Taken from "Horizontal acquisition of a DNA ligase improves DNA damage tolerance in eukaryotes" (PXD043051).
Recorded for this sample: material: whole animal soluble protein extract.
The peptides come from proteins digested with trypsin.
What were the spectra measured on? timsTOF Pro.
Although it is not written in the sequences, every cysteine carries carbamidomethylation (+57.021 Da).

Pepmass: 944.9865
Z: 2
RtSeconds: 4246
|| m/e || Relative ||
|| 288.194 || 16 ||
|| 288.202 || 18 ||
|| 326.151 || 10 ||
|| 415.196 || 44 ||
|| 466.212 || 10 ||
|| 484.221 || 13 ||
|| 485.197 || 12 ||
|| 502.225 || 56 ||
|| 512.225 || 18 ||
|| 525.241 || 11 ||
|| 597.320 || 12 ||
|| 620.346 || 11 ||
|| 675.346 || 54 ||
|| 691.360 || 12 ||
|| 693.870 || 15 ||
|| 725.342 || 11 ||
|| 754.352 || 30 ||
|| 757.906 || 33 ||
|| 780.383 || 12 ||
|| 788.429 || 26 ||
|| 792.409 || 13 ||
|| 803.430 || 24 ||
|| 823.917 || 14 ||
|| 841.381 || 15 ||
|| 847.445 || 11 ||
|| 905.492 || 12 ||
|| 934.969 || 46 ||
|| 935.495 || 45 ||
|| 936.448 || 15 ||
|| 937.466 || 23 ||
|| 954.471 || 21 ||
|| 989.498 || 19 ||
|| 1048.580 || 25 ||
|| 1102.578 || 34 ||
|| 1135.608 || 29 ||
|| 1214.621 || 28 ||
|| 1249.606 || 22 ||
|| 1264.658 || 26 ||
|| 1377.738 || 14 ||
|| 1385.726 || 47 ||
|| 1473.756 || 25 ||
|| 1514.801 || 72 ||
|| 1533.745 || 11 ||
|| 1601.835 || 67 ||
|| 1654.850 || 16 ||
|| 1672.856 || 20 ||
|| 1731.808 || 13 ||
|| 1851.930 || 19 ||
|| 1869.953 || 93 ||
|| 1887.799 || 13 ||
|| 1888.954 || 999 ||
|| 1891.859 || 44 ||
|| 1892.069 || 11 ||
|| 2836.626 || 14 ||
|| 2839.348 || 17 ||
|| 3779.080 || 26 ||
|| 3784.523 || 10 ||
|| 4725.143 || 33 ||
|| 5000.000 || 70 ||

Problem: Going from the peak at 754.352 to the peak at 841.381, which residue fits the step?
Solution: The distance between the peaks is 87.029, which fits the residue mass of serine (S), 87.032.

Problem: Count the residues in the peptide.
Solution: 16 residues.

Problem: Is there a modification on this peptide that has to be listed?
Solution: No.

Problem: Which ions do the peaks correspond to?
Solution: y2 288.202; y6 675.346; y7 788.429; y8 935.495; y9 1048.580; y10 1135.608; y11 1264.658; y12 1377.738; y13 1514.801; y13^2 757.906; y14 1601.835; b4 512.225; b6 754.352; b7 841.381; b8 954.471; b10 1214.621; y14-H2O^2 792.409; b8-H2O 936.448; precursor 1888.954

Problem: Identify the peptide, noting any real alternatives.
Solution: TWSHLESIFIGSQDIR, probability 99%

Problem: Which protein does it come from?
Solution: Dynein beta chain, ciliary (EDS130_LOCUS5098, A0A813T3S5, Adineta ricciae), residues 1537 to 1552 (not unique: other genes encoding it, 8).

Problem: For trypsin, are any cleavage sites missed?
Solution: The peptide contains none.

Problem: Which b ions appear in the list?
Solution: b4, b6, b7, b8 and b10.

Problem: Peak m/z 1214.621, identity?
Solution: m/z 1214.621 is assigned as b10, that is, the first 10 residues (TWSHLESIFI), charge 1+.